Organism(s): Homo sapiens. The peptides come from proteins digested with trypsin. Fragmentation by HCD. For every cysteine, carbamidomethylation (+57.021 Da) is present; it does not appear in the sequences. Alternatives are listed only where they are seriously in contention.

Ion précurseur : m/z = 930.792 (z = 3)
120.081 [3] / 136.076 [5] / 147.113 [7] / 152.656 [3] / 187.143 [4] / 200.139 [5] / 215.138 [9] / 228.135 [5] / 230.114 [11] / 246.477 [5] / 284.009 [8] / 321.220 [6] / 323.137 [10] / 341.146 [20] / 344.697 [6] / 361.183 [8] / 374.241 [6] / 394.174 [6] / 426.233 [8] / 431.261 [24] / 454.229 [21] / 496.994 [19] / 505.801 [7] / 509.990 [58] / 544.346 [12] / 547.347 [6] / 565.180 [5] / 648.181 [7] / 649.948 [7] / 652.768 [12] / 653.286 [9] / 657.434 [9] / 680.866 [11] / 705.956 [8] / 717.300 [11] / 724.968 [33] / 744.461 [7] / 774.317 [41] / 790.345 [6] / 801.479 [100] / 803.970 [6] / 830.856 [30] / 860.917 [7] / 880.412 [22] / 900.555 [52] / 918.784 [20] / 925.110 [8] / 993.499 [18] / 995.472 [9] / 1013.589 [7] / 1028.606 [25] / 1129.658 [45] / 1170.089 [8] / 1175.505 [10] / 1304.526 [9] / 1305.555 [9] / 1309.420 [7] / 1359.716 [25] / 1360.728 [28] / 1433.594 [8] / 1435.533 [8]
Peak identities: 147.113 = y1 +K | 374.241 = y3 +NL | 431.261 = y4 +G | 544.346 = y5 +L | 657.434 = y6 +I | 744.461 = y7 +S | 801.479 = y8 +G | 900.555 = y9 +V | 1028.606 = y10 +Q | 1129.658 = y11 +T | 215.138 = b2 +IT | 1175.505 = b10 | 1304.526 = b11 +E | 652.768 = b11²⁺ | 1433.594 = b12 +E | 717.300 = b12²⁺ | 774.317 = b13²⁺ +N | 830.856 = b14²⁺ +L | 505.801 = y10-H2O²⁺ | 187.143 = a2 | 200.139 = int NL-CO | 228.135 = int NL | 230.114 = int TQ
Best match: ITNDAREDEMEENLTQVGSILGNLK selected as M+1 (confidence 0.90)
Modifications: none
Formula: C115H193N33O45S
From protein: Synaptosomal-associated protein 23 (SNAP23, O00161)
Measured neutral mass: 2789.354 Da (M+1 peak)
Order taken from the database: I1-T2, N3-M10, N23-L24